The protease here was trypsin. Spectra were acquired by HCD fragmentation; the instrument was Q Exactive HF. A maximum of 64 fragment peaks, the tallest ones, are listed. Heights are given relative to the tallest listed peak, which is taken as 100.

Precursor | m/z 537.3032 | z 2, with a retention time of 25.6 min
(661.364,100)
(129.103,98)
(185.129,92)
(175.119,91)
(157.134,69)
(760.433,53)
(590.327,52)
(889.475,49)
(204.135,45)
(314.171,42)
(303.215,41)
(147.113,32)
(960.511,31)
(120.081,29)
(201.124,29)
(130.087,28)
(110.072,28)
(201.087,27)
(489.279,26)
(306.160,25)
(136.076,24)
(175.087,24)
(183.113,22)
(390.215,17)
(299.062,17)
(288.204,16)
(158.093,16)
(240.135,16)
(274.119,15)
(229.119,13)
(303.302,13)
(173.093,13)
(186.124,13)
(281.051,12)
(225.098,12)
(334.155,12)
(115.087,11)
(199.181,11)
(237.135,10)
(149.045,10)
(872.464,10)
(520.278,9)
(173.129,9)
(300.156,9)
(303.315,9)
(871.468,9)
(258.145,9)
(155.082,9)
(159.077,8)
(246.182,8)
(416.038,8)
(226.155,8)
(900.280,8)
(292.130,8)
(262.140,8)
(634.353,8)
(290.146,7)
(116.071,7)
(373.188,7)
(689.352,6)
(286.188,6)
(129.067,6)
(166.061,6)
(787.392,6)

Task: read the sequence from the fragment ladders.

In neutral form, the 2+ precursor at m/z 537.3032 has a mass of 1072.592 Da.

y series, reading in from the C-terminus, initial value water plus a proton (19.018):
y1 175.119: +156.101 = R
y2 303.215: +128.096 = K
y? 489.279: +186.064 = a gap consistent with W, or A + D, or E + G
y? 590.327: +101.048 = T
y? 661.364: +71.037 = A
y? 760.433: +99.069 = V
y? 889.475: +129.042 = E
y? 960.511: +71.036 = A
Remaining mass between the last y ion and MH+: 113.09 = L/I

We read the b series from the N-terminus, starting from a proton (1.007):
b2 185.129: +184.122 = a gap consistent with A + L/I
b3 314.171: +129.042 = E

Sequence with mass gaps: LAEVAT(186.064 Da)KR. Mass does not tell L from I, so L stands for either.

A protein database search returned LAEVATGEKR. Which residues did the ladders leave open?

Gap 186.064 -> GE (186.064)
The whole peptide comes to 1072.588 Da, against 1072.592 measured.

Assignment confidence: 99%
Explained peaks: [(661.364, "y6"), (185.129, "b2"), (175.119, "y1"), (157.134, "a2"), (760.433, "y7"), (590.327, "y5"), (889.475, "y8"), (314.171, "b3"), (303.215, "y2"), (960.511, "y9"), (201.124, "int EV-28"), (201.087, "int AE"), (489.279, "y4"), (158.093, "y1-17"), (240.135, "int EK-18"), (229.119, "int EV"), (173.093, "int AT"), (300.156, "int AEV"), (871.468, "y8-18"), (258.145, "int EK"), (155.082, "int AT-18"), (159.077, "int TG"), (286.188, "y2-17")]